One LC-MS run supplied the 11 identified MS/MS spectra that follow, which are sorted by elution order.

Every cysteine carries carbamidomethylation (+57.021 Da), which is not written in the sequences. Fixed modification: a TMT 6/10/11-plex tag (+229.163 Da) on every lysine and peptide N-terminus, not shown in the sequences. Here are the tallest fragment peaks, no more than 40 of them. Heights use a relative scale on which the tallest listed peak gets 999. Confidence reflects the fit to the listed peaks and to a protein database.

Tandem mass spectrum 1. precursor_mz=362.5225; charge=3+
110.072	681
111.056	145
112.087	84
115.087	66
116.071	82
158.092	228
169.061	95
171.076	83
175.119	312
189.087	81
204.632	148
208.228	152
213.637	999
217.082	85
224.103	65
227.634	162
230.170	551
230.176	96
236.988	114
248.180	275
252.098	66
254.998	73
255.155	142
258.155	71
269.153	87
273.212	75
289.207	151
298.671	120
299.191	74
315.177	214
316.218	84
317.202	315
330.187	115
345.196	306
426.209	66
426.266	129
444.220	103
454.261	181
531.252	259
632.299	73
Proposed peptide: SHTSEGT(-h2o)R (85%); alternatively none of these (15%)
Explained peaks: 110.07 (imm H) | 112.09 (imm R-NH3) | 158.09 (y3²⁺) | 171.08 (int. TS-H2O) | 175.12 (y1) | 189.09 (int. TS) | 217.08 (int. SE) | 227.63 (b2²⁺) | 230.17 (intact tag) | 258.16 (y2) | 269.15 (b3-H2O²⁺) | 289.21 (a1) | 315.18 (y3) | 317.20 (b1) | 426.21 (y4-H2O) | 426.27 (a2) | 444.22 (y4) | 454.26 (b2) | 531.25 (y5) | 632.30 (y6)

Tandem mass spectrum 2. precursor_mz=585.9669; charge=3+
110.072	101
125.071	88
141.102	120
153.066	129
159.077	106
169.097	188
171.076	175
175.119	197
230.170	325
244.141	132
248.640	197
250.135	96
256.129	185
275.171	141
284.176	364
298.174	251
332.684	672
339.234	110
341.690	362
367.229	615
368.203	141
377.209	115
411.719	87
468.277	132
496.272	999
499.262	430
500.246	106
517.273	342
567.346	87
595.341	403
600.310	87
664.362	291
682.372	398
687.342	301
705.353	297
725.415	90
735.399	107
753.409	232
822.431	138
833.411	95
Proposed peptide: HEVSAS(-h2o)TQSTPASSR (85%); alternatively none of these (15%)
Explained peaks: 110.07 (imm H) | 141.10 (int. PA-CO) | 153.07 (int. S(-h2o)T-H2O) | 159.08 (int. SA) | 169.10 (int. PA) | 171.08 (int. S(-h2o)T) | 175.12 (y1) | 230.17 (intact tag) | 244.14 (y2-H2O) | 248.64 (b2²⁺) | 250.14 (y5-H2O²⁺) | 256.13 (int. PAS) | 298.17 (b3²⁺) | 332.68 (b4-H2O²⁺) | 339.23 (a1) | 341.69 (b4²⁺) | 367.23 (b1) | 368.20 (b5-H2O²⁺) | 377.21 (b5²⁺) | 411.72 (b6²⁺) | 468.28 (a2) | 496.27 (b2) | 499.26 (y5-H2O) | 500.25 (y5-NH3) | 517.27 (y5) | 567.35 (a3) | 595.34 (b3) | 600.31 (y6-H2O) | 664.36 (b4-H2O) | 682.37 (b4) | 687.34 (y7-H2O) | 705.35 (y7) | 725.42 (a5) | 735.40 (b5-H2O) | 753.41 (b5) | 822.43 (b6) | 833.41 (y8)

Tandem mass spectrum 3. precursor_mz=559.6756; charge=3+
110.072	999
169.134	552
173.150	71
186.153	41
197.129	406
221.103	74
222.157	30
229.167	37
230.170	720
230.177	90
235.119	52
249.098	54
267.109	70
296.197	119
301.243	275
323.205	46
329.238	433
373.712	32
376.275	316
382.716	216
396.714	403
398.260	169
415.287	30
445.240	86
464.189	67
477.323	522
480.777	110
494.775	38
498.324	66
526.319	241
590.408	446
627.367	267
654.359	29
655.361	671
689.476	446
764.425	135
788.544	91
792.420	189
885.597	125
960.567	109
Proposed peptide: VS(-h2o)QEHPVVLTK (90%)
Explained peaks: 110.07 (imm H) | 169.13 (int. PV-CO) | 197.13 (int. PV) | 230.17 (intact tag) | 235.12 (int. HP) | 249.10 (int. EH-H2O) | 267.11 (int. EH) | 296.20 (int. PVV) | 301.24 (a1) | 329.24 (b1) | 376.28 (y1) | 396.71 (b5²⁺) | 398.26 (b2) | 445.24 (b6²⁺) | 464.19 (int. S(-h2o)QEH) | 477.32 (y2) | 494.78 (b7²⁺) | 498.32 (a3) | 526.32 (b3) | 590.41 (y3) | 627.37 (a4) | 655.36 (b4) | 689.48 (y4) | 764.43 (a5) | 788.54 (y5) | 792.42 (b5) | 885.60 (y6)

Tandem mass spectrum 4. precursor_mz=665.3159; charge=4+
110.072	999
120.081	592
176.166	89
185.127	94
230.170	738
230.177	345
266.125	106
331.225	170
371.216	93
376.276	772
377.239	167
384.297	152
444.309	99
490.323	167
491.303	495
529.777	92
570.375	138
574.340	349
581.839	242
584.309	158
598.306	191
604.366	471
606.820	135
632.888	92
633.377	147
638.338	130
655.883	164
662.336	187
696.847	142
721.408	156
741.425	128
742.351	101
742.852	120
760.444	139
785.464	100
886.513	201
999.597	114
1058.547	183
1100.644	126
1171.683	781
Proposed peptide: FLNHSTEHQCMQEFM(ox)DK isolated at M+2 (95%)
Explained peaks: 110.07 (imm H) | 120.08 (imm F) | 230.17 (intact tag) | 266.13 (int. HQ) | 371.22 (b4²⁺) | 376.28 (y1) | 377.24 (b1) | 490.32 (b2) | 491.30 (y2) | 529.78 (b7²⁺) | 574.34 (y3-CH4SO) | 598.31 (b8²⁺) | 604.37 (b3) | 638.34 (y3) | 662.34 (b9²⁺) | 721.41 (y4-CH4SO) | 741.43 (b4) | 742.35 (b10²⁺) | 742.85 (b10²⁺ 13C) | 1058.55 (b7)

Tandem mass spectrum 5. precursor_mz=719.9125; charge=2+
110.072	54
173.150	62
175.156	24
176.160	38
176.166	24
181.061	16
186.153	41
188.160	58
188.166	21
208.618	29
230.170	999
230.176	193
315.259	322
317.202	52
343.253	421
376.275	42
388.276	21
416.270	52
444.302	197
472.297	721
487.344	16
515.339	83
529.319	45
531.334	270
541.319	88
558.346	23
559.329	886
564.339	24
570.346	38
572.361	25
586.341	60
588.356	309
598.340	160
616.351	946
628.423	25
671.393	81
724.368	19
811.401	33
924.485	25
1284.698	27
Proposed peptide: SVVISCGMK (90%)
Explained peaks: 230.17 (intact tag) | 317.20 (b1) | 376.28 (y1) | 388.28 (a2) | 416.27 (b2) | 487.34 (a3) | 515.34 (b3) | 564.34 (y3) | 628.42 (b4) | 724.37 (y4) | 811.40 (y5) | 924.49 (y6)

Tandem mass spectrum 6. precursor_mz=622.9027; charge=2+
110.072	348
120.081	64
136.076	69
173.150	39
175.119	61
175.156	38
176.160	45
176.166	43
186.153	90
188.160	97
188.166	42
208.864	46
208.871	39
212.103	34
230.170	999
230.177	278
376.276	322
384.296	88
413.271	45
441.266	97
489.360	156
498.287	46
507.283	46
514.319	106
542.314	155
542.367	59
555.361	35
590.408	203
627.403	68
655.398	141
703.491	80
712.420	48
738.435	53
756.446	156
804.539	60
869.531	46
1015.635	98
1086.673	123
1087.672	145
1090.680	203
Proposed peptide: PNTLTLK (99%)
Explained peaks: 230.17 (intact tag) | 376.28 (y1) | 413.27 (a2) | 441.27 (b2) | 489.36 (y2) | 514.32 (a3) | 542.31 (b3) | 590.41 (y3) | 627.40 (a4) | 655.40 (b4) | 703.49 (y4) | 738.44 (b5-H2O) | 756.45 (b5) | 804.54 (y5) | 869.53 (b6)

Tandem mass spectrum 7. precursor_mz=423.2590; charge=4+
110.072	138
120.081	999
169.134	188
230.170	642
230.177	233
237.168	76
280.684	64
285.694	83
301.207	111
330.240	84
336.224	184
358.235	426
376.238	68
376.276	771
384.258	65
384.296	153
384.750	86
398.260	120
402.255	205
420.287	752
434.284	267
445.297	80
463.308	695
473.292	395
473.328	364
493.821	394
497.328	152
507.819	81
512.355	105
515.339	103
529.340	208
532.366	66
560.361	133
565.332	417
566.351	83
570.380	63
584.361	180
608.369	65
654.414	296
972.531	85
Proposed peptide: ATIRPVFDPSK isolated at M+1 (99%)
Explained peaks: 120.08 (imm F) | 230.17 (intact tag) | 280.68 (y3²⁺) | 301.21 (b1) | 336.22 (b4²⁺) | 376.24 (b5-NH3²⁺) | 376.28 (y1) | 384.75 (b5²⁺) | 402.26 (b2) | 434.28 (b6²⁺) | 445.30 (y2-H2O) | 463.31 (y2) | 497.33 (b3-H2O) | 507.82 (b7²⁺) | 515.34 (b3) | 560.36 (y3) | 565.33 (b8²⁺) | 654.41 (b4-NH3)

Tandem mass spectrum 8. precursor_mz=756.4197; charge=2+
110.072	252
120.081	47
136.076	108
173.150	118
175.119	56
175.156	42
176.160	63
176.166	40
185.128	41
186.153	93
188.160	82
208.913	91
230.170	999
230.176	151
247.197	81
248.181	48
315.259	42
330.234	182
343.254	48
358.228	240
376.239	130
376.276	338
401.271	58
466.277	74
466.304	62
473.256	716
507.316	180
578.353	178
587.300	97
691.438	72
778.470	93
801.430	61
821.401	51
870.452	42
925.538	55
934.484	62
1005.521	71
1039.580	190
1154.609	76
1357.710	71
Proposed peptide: QN(deam)NFSLAMK (99%)
Explained peaks: 120.08 (imm F) | 185.13 (int. LA) | 230.17 (intact tag) | 330.23 (a1) | 358.23 (b1) | 376.28 (y1) | 473.26 (b2) | 507.32 (y2) | 578.35 (y3) | 587.30 (b3) | 691.44 (y4) | 778.47 (y5) | 821.40 (b5) | 925.54 (y6) | 934.48 (b6) | 1005.52 (b7) | 1039.58 (y7) | 1154.61 (y8)

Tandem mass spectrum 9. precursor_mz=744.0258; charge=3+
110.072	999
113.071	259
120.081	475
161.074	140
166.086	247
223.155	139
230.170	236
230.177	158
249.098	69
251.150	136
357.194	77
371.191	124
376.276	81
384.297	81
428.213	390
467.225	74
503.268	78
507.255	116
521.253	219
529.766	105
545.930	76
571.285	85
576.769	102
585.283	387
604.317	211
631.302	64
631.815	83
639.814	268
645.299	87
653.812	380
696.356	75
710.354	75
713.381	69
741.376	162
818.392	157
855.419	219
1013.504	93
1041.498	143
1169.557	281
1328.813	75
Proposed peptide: EGSTHNWQHITDQIGMF (99%)
Explained peaks: 110.07 (imm H) | 120.08 (imm F) | 166.09 (y1) | 223.16 (int. HI-CO) | 230.17 (intact tag) | 251.15 (int. HI) | 371.19 (b5²⁺) | 428.21 (b6²⁺) | 467.23 (int. HITD) | 503.27 (b3) | 521.25 (b7²⁺) | 576.77 (b8-NH3²⁺) | 585.28 (b8²⁺) | 604.32 (b4) | 645.30 (b9-NH3²⁺) | 653.81 (b9²⁺) | 710.35 (b10²⁺) | 713.38 (a5) | 741.38 (b5) | 818.39 (b12²⁺) | 855.42 (b6) | 1013.50 (a7) | 1041.50 (b7) | 1169.56 (b8)

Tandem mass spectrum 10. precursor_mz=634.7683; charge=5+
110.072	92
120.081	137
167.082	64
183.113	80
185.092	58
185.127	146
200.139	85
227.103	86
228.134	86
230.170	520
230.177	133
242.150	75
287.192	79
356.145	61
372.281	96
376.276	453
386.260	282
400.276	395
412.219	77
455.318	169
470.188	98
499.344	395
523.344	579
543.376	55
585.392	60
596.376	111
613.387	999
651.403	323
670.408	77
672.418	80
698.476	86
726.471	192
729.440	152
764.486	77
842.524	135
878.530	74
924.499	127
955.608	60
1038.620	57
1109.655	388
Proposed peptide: GLVNLQSGAPKPEENPSLNIQFK isolated at M+2 (90%)
Explained peaks: 120.08 (imm F) | 167.08 (int. PS-H2O) | 185.09 (int. PS) | 200.14 (int. NL-CO) | 227.10 (int. PE) | 228.13 (int. NL) | 230.17 (intact tag) | 242.15 (int. LQ) | 287.19 (b1) | 356.15 (int. PEE) | 372.28 (a2) | 376.28 (y1) | 400.28 (b2) | 412.22 (int. NPSL) | 455.32 (int. PK) | 470.19 (int. PEEN) | 499.34 (b3) | 523.34 (y2) | 585.39 (a4) | 613.39 (b4) | 651.40 (y3) | 698.48 (a5) | 726.47 (b5) | 764.49 (y4) | 878.53 (y5) | 924.50 (int. PKPEEN)

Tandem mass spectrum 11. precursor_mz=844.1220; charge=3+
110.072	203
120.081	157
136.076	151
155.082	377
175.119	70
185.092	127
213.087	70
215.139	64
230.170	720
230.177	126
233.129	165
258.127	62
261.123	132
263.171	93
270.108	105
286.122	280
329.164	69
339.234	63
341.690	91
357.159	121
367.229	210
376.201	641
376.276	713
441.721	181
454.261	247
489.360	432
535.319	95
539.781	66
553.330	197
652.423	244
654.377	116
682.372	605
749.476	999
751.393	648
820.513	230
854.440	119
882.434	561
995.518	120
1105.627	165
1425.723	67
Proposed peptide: HSVES(-h2o)MITTLDPGMAPYIK (90%)
Explained peaks: 110.07 (imm H) | 136.08 (imm Y) | 155.08 (int. PG) | 185.09 (int. DP-CO) | 213.09 (int. DP) | 215.14 (int. IT) | 230.17 (intact tag) | 233.13 (int. PY-CO) | 261.12 (int. PY) | 270.11 (int. DPG) | 286.12 (int. PGM) | 339.23 (a1) | 341.69 (b4²⁺) | 357.16 (int. PGMA) | 367.23 (b1) | 376.20 (b5²⁺) | 376.28 (y1) | 441.72 (b6²⁺) | 454.26 (b2) | 489.36 (y2) | 535.32 (b3-H2O) | 539.78 (b8-H2O²⁺) | 553.33 (b3) | 652.42 (y3) | 654.38 (a4) | 682.37 (b4) | 749.48 (y4) | 751.39 (b5) | 820.51 (y5) | 854.44 (a6) | 882.43 (b6) | 995.52 (b7) | 1105.63 (y8) | 1425.72 (b11)

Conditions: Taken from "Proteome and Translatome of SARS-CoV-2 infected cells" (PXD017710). The sample derives from Homo sapiens. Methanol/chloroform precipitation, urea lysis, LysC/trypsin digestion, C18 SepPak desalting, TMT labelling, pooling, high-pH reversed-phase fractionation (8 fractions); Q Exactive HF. Conditions of this sample: run type: fraction series; material: cells; fraction: 7. Cleaved with trypsin. Instrument and fragmentation method: Q Exactive HF, HCD.